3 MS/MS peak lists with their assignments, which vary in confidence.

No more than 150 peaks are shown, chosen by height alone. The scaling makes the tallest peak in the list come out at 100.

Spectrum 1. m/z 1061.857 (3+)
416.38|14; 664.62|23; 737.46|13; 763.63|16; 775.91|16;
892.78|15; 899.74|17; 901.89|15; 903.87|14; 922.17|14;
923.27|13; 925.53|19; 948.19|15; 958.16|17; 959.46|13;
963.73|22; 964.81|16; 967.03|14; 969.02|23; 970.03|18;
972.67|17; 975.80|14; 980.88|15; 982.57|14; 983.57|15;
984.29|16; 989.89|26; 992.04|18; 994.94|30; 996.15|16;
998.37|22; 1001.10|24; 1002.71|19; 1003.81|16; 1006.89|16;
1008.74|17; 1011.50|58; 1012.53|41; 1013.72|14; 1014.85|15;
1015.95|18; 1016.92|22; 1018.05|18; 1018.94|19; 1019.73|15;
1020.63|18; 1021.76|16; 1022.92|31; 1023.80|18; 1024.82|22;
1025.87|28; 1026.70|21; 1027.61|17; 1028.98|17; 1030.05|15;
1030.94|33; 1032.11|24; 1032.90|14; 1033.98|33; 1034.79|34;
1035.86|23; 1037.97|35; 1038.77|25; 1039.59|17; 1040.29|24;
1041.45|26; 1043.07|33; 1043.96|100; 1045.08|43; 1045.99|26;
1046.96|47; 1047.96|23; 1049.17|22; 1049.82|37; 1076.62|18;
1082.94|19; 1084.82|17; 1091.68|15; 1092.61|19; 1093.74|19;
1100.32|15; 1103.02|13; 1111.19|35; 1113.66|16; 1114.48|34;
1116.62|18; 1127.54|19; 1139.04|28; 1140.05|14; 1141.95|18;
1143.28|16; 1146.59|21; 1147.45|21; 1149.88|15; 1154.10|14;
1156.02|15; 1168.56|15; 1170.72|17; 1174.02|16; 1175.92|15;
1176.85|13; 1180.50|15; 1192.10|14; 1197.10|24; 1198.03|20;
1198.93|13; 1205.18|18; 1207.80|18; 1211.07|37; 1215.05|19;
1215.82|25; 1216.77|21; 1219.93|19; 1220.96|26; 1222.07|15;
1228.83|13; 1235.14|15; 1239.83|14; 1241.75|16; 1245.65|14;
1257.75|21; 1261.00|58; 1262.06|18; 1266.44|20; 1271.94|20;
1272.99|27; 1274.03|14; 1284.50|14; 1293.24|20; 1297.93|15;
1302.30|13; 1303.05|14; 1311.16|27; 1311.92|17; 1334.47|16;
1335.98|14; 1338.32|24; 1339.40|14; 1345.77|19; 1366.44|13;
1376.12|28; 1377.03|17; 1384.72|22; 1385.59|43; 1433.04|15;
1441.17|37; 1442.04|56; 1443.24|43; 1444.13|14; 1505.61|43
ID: AVILGSN(deam)NSAHDIAADLWENGAAEVTM(ox)IQR - 0.45 or AVILGSNN(deam)SAHDIAADLWENGAAEVTM(ox)IQR - 0.40
Same sequence; the site is what is uncertain.
Precursor neutral mass: 3182.549 Da
Labelled peaks for the first candidate:
y3: 416.38
y9: 1034.79
y10: 1091.68
y18++: 1002.71
y22++: 1207.80
b12: 1180.50
b16++: 775.91
b18++: 925.53
b20++: 1046.96
b22++: 1111.19
b23++: 1146.59
b24++: 1211.07
b25++: 1261.00
b26++: 1311.16
b27++: 1384.72
b28++: 1441.17
b29++: 1505.61
y9 M+1: 1035.86

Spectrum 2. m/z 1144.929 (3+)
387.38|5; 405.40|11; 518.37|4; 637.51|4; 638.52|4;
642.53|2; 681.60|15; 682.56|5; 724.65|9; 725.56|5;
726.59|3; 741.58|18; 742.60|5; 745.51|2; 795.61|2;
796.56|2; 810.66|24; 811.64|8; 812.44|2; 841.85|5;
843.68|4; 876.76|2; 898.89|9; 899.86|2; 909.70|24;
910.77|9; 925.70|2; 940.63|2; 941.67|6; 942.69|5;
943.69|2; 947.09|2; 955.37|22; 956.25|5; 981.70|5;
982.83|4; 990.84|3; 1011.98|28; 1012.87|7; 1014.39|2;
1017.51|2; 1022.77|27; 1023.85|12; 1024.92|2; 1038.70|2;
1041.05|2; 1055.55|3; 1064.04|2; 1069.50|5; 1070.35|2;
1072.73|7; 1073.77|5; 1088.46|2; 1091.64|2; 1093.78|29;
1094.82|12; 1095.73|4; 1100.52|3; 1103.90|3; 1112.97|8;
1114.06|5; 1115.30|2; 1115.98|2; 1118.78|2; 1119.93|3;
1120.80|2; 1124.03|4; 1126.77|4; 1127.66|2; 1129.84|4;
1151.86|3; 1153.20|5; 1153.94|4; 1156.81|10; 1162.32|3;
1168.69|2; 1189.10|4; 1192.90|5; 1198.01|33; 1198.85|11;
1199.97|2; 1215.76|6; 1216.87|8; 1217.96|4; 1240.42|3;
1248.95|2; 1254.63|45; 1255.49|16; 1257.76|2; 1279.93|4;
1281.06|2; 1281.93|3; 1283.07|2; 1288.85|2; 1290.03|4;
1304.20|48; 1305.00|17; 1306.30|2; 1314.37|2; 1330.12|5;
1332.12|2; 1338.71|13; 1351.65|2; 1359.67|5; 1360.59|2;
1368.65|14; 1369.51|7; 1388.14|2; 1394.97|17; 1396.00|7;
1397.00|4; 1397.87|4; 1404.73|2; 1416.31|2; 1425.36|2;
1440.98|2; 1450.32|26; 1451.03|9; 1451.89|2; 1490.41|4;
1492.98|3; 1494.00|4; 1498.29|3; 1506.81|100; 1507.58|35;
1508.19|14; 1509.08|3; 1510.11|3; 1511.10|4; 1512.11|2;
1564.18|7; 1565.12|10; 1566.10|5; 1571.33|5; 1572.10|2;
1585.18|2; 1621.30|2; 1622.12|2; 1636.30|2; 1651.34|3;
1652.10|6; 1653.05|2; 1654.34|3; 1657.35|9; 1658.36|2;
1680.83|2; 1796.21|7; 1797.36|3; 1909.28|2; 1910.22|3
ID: INPLSMVPALETEEDGLLIDSVAIVEYLEEK at M+3 - 0.98
Calculated mass: 3428.7524 Da | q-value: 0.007 | Precursor neutral mass: 3431.765 Da (M+3 peak) | Residues the ladder does not order: I1-P8, E11-L18, Y27-L28, E29-K31
Labelled peaks:
y3: 405.40
y5: 681.60
y6: 810.66
y7: 909.70
y8: 1022.77
y9: 1093.78
y10: 1192.90
y11: 1279.93
y12: 1394.97
y13: 1508.19
y21++: 1198.01
y22++: 1254.63
y23++: 1290.03
y3-H2O: 387.38
b6-H2O: 638.52
y5 M+1: 682.56
y7 M+1: 910.77
y8 M+1: 1023.85
y9 M+1: 1094.82
y11 M+1: 1281.06
y13 M+1: 1509.08

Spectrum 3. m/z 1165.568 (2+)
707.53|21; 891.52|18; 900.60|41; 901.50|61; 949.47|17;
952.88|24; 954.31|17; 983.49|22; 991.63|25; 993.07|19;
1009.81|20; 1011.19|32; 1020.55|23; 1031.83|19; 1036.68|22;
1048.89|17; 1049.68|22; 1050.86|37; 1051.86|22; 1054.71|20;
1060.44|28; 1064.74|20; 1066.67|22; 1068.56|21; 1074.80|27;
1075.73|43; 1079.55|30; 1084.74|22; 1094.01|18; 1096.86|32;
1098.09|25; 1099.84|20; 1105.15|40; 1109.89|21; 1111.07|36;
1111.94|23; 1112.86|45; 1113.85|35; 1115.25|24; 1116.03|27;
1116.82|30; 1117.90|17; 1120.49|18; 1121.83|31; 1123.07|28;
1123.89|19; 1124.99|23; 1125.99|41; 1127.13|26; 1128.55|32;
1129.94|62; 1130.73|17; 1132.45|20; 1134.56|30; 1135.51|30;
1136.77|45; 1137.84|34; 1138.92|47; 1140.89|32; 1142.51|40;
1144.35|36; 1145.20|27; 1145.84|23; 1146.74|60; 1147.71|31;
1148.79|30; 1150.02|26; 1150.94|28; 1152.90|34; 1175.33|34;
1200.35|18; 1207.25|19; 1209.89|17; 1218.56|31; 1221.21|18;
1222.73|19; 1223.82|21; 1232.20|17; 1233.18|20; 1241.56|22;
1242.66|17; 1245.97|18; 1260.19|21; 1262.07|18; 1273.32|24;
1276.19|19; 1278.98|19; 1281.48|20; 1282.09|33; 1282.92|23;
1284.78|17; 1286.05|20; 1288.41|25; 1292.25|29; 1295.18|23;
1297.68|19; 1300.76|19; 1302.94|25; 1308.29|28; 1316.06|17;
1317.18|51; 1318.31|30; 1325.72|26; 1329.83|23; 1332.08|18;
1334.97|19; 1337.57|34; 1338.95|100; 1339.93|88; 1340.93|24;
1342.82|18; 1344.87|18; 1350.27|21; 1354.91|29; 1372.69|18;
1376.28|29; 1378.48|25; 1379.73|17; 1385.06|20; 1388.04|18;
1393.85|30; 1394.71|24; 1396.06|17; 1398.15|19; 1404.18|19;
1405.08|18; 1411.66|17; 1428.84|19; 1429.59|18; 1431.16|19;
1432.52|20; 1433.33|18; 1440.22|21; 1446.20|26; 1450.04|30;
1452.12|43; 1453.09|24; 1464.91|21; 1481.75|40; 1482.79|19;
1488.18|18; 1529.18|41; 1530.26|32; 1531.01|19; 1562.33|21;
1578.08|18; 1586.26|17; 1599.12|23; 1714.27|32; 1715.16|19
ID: NLMGSIDFLGLNYYTSMYVK at M+1 - 0.50
Precursor neutral mass: 2329.121 Da (M+1 peak)
Labelled peaks:
y7: 891.52
y10: 1281.48
b9: 991.63

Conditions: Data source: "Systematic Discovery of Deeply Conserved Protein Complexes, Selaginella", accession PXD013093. The sample is from Selaginella moellendorffii. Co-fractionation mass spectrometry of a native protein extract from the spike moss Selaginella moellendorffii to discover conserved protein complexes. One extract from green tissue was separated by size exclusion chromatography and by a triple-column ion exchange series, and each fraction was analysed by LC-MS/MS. Native extract in Tris/NaCl/NP40 buffer; SEC or triple-column ion exchange (PolyWax, PolyWax, PolyCAT) HPLC fractionation; SP3 or ultrafiltration buffer exchange, reduction/alkylation, trypsin digest, C18 desalting; 75 min data-dependent LC-MS/MS on Orbitrap Fusion/Lumos. Protease used: trypsin. Mass spectrometer used: Orbitrap Fusion Lumos. Fragment m/z values are accurate only to about 0.5.